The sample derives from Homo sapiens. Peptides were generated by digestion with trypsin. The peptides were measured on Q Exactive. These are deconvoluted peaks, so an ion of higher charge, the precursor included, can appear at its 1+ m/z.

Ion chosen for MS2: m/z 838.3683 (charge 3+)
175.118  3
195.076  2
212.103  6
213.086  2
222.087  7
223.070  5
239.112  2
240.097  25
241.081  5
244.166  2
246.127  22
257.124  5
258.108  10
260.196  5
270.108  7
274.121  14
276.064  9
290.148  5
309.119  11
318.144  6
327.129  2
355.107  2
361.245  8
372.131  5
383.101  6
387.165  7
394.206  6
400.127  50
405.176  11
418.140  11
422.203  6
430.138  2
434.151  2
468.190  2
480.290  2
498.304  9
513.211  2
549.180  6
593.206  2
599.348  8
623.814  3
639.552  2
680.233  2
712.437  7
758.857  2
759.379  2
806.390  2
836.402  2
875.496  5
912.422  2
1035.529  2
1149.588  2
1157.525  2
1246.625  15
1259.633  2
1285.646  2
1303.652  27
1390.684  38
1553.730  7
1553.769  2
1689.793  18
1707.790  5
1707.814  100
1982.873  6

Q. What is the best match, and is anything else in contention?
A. EQC[Carbamidomethyl]IC[Carbamidomethyl]DPGYSGPNC[Carbamidomethyl]YLTHTLK [0.99]

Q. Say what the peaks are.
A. int(PN) 212.103, int(DP) 213.086, int(TH) 239.112, b2-H2O 240.097, b2-NH3 241.081, int(C[Carbamidomethyl]I-CO) 246.127, b2 258.108, y2 260.196, int(DPG) 270.108, int(C[Carbamidomethyl]I) 274.121, int(C[Carbamidomethyl]D) 276.064, int(PGY) 318.144, y3 361.245, int(PNC[Carbamidomethyl]) 372.131, b3-H2O 400.127, int(PGYS) 405.176, b3 418.140, int(C[Carbamidomethyl]DPG) 430.138, int(C[Carbamidomethyl]IC[Carbamidomethyl]) 434.151, y4-H2O 480.290, y4 498.304, b4-H2O 513.211, int(C[Carbamidomethyl]IC[Carbamidomethyl]D) 549.180, y5 599.348, y10^2 623.814, y6 712.437, y7 875.496, y8 1035.529, y9 1149.588, y10 1246.625, y11-H2O 1285.646, y11 1303.652, y12 1390.684, y13 1553.730, y15-H2O 1689.793, y15 1707.814, y17 1982.873

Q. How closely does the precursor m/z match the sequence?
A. Compared with the calculated m/z (838.3680), the error amounts to +0.4 ppm.

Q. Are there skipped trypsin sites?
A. None present.

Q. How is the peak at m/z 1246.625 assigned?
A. m/z 1246.625 is due to y10, that is, the last 10 residues (PNCYLTHTLK), charge 1+.